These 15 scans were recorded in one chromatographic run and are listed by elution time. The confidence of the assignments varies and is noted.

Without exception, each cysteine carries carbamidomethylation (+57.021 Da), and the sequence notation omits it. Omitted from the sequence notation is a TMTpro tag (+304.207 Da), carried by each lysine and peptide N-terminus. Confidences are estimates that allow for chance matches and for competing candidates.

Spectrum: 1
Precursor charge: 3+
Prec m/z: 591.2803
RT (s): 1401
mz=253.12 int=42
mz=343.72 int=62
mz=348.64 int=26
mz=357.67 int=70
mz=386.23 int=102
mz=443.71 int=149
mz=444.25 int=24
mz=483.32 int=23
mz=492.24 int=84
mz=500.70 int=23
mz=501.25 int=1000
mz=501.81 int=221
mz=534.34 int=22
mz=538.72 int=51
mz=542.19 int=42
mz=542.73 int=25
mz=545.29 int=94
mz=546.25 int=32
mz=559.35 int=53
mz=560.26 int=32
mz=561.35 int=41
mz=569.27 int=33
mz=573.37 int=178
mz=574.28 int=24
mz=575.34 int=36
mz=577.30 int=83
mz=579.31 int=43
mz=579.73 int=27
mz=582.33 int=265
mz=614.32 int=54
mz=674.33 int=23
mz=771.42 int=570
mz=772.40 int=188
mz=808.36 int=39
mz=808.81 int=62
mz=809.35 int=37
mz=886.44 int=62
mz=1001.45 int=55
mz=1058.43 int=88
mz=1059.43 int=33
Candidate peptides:
#1 QGSHGDDPEGQNAR: high, 99%
Interpreted peaks: 545.29: y5; 674.33: y6; 1058.43: y10; 577.30: b3; 357.67: b4^2; 614.32: b9^2; 559.35: b3-H2O; 386.23: y7^2 or b5^2; 443.71: y8^2 or b6^2; 492.24: b7-H2O^2 or y9-H2O^2; 501.25: y9^2 or b7^2; 771.42: y7 or b5; 546.25: y5 M+1; 1059.43: y10 M+1

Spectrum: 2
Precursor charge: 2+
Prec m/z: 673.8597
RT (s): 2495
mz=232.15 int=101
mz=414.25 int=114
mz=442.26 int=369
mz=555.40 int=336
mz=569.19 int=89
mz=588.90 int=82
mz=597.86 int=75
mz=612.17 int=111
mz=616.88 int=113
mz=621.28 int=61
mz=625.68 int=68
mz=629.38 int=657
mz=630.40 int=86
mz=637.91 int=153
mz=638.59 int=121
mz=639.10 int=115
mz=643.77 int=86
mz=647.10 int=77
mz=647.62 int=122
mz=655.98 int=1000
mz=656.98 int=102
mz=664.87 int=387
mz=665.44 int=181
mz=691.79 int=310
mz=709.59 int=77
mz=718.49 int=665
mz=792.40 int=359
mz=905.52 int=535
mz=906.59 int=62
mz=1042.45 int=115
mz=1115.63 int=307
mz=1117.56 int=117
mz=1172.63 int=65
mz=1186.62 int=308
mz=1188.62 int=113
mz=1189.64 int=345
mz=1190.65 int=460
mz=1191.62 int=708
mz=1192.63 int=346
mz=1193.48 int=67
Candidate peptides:
#1 HLYPGNEGR: high, 99%
Interpreted peaks: 232.15: y2; 629.38: y6; 792.40: y7; 905.52: y8; 442.26: b1; 555.40: b2; 718.49: b3; 1115.63: b7; 1172.63: b8; 414.25: a1; 664.87: precursor-H2O^2; 630.40: y6 M+1; 906.59: y8 M+1

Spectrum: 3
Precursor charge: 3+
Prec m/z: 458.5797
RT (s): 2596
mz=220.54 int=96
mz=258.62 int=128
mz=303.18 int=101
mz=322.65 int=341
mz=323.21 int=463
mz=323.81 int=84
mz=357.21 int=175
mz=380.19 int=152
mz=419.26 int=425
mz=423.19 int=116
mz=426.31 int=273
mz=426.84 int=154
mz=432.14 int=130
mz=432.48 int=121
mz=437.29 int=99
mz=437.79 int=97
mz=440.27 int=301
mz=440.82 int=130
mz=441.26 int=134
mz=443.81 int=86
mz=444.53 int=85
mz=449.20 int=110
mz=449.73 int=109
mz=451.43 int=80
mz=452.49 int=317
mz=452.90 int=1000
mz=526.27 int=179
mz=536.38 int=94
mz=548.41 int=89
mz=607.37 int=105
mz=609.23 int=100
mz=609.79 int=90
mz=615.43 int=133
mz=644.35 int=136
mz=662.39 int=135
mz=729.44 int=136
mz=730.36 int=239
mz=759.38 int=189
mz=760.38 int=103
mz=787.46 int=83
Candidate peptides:
#1 GGPVDGFHQR: high, 99%
Interpreted peaks: 303.18: y2; 440.27: y3; 644.35: y5; 322.65: y5^2; 759.38: y6; 380.19: y6^2; 419.26: b2; 615.43: b4; 730.36: b5; 787.46: b6; 536.38: b8^2; 423.19: y3-NH3; 452.90: precursor-H2O^3; 760.38: y6 M+1

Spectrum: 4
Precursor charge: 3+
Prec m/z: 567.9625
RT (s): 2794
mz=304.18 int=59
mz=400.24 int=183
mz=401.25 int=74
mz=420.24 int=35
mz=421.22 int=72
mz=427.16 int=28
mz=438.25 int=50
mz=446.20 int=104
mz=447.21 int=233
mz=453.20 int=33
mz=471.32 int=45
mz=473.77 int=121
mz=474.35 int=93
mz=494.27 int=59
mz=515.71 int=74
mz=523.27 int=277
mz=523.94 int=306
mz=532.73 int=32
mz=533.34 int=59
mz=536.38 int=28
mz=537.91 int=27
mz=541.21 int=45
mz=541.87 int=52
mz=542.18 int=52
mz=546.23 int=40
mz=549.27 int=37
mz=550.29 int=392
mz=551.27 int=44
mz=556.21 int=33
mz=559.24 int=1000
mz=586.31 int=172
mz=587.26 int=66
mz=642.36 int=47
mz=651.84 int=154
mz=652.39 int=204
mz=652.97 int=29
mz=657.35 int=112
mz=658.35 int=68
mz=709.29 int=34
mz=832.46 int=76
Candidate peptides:
#1 GPESEAAVADAPAGR: fairly high, 90%
Interpreted peaks: 400.24: y4; 471.32: y5; 586.31: y6; 657.35: y7; 473.77: b7^2; 523.27: b8^2; 559.24: b9^2; 651.84: b11^2; 550.29: b9-H2O^2; 587.26: y6 M+1

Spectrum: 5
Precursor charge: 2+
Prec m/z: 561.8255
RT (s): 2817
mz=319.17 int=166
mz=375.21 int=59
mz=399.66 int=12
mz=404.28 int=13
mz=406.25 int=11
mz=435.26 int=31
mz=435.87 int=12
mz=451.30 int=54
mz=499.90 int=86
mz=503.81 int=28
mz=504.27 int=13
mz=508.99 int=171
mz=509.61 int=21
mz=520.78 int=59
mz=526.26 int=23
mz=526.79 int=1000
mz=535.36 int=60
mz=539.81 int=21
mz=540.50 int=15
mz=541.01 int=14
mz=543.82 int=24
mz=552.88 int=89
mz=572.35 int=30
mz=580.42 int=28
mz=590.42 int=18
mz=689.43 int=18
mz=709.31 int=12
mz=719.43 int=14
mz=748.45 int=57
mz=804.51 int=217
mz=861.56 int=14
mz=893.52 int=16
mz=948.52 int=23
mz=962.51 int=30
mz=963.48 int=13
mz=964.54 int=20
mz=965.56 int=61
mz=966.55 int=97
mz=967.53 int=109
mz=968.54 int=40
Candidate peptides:
#1 TLAVDGSR: medium, 80%
#2 AVLESSGR: very low, 15%
More than one peptide fits the precursor and some of the fragments.
Interpreted peaks (first sequence): 319.17: y3; 804.51: b5; 948.52: b7; 572.35: b3-H2O; 552.88: precursor-H2O^2

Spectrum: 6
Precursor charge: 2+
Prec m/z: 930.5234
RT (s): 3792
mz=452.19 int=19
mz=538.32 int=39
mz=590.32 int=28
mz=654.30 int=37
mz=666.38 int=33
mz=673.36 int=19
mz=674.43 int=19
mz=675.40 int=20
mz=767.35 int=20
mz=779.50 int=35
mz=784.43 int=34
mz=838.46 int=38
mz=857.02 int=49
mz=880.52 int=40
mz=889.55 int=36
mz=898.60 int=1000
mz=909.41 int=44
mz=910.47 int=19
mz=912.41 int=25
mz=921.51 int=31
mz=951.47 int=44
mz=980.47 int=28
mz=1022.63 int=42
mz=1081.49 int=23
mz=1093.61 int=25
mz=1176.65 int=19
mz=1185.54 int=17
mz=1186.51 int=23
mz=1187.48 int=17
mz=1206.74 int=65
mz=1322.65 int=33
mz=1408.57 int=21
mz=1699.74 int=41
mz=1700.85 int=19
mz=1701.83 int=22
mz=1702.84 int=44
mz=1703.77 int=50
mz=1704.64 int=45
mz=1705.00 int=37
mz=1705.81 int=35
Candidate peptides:
#1 M[+15.9949]SDLAAATLQSK: high, 99%
Interpreted peaks: 538.32: y2; 666.38: y3; 779.50: y4; 880.52: y5; 951.47: y6; 1022.63: y7; 1093.61: y8; 1206.74: y9; 452.19: b1; 654.30: b3; 767.35: b4; 838.46: b5; 909.41: b6; 980.47: b7; 1081.49: b8; 1322.65: b10; 1176.65: b9-H2O; 921.51: precursor-H2O^2; 910.47: b6 M+1

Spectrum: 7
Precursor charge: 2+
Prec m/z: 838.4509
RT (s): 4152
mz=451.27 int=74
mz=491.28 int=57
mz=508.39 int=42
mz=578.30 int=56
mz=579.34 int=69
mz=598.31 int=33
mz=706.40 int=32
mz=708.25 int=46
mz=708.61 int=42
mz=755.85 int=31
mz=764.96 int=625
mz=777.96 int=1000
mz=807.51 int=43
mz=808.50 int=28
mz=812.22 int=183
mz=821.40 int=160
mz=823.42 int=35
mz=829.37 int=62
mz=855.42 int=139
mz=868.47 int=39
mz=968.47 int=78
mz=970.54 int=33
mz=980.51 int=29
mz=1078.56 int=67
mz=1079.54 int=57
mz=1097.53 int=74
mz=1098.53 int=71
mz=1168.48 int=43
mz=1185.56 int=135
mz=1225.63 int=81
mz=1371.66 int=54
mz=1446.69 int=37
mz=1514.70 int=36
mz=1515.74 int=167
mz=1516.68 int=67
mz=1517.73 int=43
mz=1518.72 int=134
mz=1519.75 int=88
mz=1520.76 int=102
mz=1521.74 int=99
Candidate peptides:
#1 WSGADFEAGK: high, 99%
Interpreted peaks: 451.27: y1; 508.39: y2; 579.34: y3; 708.25: y4; 855.42: y5; 970.54: y6; 1185.56: y9; 578.30: b2; 706.40: b4; 821.40: b5; 968.47: b6; 1097.53: b7; 1168.48: b8; 1225.63: b9; 829.37: precursor-H2O^2

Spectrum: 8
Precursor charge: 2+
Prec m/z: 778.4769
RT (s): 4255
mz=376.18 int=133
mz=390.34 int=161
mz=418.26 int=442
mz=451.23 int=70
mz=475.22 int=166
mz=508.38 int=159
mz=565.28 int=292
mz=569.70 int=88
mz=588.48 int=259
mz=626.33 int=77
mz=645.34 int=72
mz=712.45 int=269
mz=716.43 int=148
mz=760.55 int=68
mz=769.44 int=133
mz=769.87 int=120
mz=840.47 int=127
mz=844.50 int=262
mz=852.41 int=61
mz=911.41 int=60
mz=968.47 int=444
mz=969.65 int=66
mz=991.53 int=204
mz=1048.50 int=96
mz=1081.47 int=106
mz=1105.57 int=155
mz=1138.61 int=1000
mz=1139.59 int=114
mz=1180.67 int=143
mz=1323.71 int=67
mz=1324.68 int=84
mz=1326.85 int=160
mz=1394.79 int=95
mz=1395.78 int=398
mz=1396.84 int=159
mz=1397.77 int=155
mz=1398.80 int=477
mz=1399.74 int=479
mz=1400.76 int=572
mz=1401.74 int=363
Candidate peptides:
#1 IGIGAQFGGK: high, 99%
Interpreted peaks: 451.23: y1; 508.38: y2; 565.28: y3; 712.45: y4; 840.47: y5; 911.41: y6; 968.47: y7; 1081.47: y8; 1138.61: y9; 569.70: y9^2; 418.26: b1; 475.22: b2; 588.48: b3; 645.34: b4; 716.43: b5; 844.50: b6; 991.53: b7; 1048.50: b8; 1105.57: b9; 390.34: a1; 769.44: precursor-H2O^2; 969.65: y7 M+1; 1139.59: y9 M+1

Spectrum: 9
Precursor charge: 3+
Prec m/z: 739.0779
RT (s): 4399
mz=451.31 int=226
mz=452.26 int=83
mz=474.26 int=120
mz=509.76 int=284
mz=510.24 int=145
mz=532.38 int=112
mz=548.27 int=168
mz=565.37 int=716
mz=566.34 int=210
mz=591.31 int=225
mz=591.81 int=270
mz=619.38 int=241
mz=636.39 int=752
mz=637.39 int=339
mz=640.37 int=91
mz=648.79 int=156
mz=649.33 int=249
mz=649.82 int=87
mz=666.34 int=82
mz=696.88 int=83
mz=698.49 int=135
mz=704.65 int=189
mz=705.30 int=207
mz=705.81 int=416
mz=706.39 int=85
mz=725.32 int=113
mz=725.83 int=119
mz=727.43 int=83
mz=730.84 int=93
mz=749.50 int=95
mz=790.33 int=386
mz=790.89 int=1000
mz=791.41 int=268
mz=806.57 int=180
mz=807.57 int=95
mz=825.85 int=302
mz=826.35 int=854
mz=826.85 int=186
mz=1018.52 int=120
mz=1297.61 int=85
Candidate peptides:
#1 NISAQEAYDLGIANK: high, 99%
Interpreted peaks: 451.31: y1; 565.37: y2; 636.39: y3; 749.50: y4; 806.57: y5; 532.38: b2; 619.38: b3; 1018.52: b7; 509.76: b7^2; 648.79: b9^2; 705.81: b10^2; 790.89: b12^2; 826.35: b13^2; 591.31: b8^2 or a3; 452.26: y1 M+1; 566.34: y2 M+1; 637.39: y3 M+1; 807.57: y5 M+1

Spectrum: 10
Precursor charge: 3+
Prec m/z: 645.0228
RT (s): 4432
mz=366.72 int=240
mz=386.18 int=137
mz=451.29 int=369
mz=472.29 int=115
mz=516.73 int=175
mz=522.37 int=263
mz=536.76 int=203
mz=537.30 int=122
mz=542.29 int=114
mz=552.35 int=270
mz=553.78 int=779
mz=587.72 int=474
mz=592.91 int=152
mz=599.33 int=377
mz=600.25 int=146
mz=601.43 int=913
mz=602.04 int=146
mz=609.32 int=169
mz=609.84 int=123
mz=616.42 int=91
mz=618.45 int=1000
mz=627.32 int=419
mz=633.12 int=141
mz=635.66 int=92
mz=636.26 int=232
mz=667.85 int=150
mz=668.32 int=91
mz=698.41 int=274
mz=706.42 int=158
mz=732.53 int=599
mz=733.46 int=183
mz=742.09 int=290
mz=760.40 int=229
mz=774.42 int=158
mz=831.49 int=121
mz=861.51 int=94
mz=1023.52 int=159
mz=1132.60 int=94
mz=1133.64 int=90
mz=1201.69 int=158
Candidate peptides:
#1 LM[+15.9949]LGDGTNIVGGVNPR: fairly high, 90%
Interpreted peaks: 386.18: y3; 542.29: y5; 599.33: y6; 698.41: y7; 618.45: b9^2; 667.85: b10^2; 774.42: b13^2; 831.49: b14^2; 609.32: b9-H2O^2; 537.30: a2; 600.25: y6 M+1

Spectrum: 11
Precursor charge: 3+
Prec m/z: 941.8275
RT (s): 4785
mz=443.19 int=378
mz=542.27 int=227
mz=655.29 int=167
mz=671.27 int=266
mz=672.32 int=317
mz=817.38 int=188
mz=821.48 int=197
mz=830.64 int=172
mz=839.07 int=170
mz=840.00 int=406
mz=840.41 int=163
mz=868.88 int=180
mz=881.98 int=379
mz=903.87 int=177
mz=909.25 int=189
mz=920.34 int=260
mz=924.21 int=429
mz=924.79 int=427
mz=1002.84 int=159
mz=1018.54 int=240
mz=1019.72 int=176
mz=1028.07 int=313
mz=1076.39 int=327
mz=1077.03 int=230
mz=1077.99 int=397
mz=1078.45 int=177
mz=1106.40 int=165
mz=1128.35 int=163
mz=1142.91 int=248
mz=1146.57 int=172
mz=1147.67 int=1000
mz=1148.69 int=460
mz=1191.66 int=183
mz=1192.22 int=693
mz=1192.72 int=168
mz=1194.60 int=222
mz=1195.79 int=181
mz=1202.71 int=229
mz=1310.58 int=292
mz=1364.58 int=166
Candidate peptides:
#1 DLSEGLVQPAAEDPEVVVEVGPGGR: fairly high, 90%
Interpreted peaks: 443.19: y5; 542.27: y6; 671.27: y7; 1194.60: y12; 655.29: y13^2; 903.87: y18^2; 1202.71: y24^2; 1018.54: b7; 1146.57: b8; 1077.03: b18^2; 1019.72: b7 M+1; 1195.79: y12 M+1

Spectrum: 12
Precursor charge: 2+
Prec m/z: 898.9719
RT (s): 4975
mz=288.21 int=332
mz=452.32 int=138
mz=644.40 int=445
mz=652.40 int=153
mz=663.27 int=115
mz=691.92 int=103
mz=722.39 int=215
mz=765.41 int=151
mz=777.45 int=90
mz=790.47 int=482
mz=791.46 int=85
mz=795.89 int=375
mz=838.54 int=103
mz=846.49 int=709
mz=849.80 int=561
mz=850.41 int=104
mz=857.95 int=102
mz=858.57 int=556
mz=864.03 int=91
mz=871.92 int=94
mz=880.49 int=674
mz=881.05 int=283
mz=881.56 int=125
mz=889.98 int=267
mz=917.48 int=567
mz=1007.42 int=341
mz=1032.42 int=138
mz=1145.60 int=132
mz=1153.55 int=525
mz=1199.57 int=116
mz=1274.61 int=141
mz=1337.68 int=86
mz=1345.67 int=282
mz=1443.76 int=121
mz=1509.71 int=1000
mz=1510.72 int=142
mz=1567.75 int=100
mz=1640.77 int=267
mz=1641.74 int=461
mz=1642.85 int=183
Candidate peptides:
#1 FAEIDTGDLAGDLR: high, 99%
Interpreted peaks: 288.21: y2; 644.40: y6; 917.48: y9; 1032.42: y10; 1145.60: y11; 1274.61: y12; 1345.67: y13; 452.32: b1; 652.40: b3; 765.41: b4; 880.49: b5; 1153.55: b8; 1337.68: b10; 1509.71: b12; 889.98: precursor-H2O^2; 1510.72: b12 M+1

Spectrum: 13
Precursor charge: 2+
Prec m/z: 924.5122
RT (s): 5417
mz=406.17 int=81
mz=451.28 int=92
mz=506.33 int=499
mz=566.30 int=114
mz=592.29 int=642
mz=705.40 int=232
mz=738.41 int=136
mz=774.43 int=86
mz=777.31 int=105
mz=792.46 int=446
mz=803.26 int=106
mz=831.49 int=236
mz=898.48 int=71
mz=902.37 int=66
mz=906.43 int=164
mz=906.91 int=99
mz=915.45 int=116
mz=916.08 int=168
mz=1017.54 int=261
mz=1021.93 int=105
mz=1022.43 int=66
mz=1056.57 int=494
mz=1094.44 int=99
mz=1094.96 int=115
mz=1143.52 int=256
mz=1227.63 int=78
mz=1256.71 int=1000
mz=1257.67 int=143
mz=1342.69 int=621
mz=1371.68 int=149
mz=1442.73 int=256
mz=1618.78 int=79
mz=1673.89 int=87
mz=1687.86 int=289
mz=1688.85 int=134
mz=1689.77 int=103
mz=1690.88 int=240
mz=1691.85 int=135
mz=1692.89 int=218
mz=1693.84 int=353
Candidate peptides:
#1 TADLSPQPLDAFLR: high, 99%
Interpreted peaks: 506.33: y4; 831.49: y7; 1056.57: y9; 1143.52: y10; 1256.71: y11; 1371.68: y12; 1442.73: y13; 406.17: b1; 592.29: b3; 705.40: b4; 792.46: b5; 1017.54: b7; 1227.63: b9; 1342.69: b10; 1673.89: b13; 774.43: b5-H2O; 915.45: precursor-H2O^2; 1257.67: y11 M+1

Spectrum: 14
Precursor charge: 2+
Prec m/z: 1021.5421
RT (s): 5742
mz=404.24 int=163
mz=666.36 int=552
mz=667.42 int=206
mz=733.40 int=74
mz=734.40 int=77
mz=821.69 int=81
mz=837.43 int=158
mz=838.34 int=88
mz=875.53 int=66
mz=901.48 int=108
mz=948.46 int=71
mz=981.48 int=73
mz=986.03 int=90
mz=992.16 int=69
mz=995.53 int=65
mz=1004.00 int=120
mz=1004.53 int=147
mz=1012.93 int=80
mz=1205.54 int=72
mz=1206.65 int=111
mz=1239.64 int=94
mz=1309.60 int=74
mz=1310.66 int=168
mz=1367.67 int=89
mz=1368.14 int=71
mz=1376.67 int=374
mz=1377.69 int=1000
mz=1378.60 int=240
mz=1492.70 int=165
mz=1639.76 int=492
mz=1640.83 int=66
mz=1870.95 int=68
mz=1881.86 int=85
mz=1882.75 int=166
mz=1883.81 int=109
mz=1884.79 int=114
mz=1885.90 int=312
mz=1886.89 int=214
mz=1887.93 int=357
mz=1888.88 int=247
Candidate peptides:
#1 VFDGNWSGAAGQFLLR: fairly high, 90%
Interpreted peaks: 733.40: y6; 875.53: y8; 1205.54: y11; 1376.67: y13; 404.24: b1; 666.36: b3; 837.43: b5; 1309.60: b10; 995.53: a6; 667.42: b3 M+1; 838.34: b5 M+1

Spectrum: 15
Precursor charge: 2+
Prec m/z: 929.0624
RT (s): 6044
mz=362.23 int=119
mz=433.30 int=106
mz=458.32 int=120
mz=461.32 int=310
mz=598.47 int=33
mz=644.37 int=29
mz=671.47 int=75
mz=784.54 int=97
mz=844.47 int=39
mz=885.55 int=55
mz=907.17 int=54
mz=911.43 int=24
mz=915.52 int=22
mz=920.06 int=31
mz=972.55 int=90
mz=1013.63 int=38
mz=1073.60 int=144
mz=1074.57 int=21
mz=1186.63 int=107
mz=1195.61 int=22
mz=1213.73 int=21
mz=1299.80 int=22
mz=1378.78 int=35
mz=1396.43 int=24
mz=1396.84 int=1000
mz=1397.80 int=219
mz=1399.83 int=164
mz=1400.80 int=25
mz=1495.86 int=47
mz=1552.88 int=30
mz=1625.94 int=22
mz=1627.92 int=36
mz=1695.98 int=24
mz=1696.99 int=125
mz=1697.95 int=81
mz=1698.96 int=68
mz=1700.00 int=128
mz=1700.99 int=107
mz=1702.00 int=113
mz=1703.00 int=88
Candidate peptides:
#1 GVPLLTGATVADILGR: high, 99%
Interpreted peaks: 458.32: y4; 644.37: y6; 844.47: y8; 915.52: y9; 972.55: y10; 1073.60: y11; 1186.63: y12; 1299.80: y13; 1396.84: y14; 1495.86: y15; 362.23: b1; 461.32: b2; 671.47: b4; 784.54: b5; 885.55: b6; 1013.63: b8; 1213.73: b10; 1399.83: b12; 1625.94: b14; 1378.78: y14-H2O; 1195.61: b10-H2O; 433.30: a2; 920.06: precursor-H2O^2; 1074.57: y11 M+1; 1397.80: y14 M+1; 1400.80: b12 M+1

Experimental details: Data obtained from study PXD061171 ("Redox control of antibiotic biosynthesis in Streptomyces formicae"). In terms of species, the sample is from Streptomyces formicae. Proteins were cut into peptides with trypsin. These are CID spectra acquired on Orbitrap Eclipse. The fragment scans are low resolution (about ±0.5 m/z).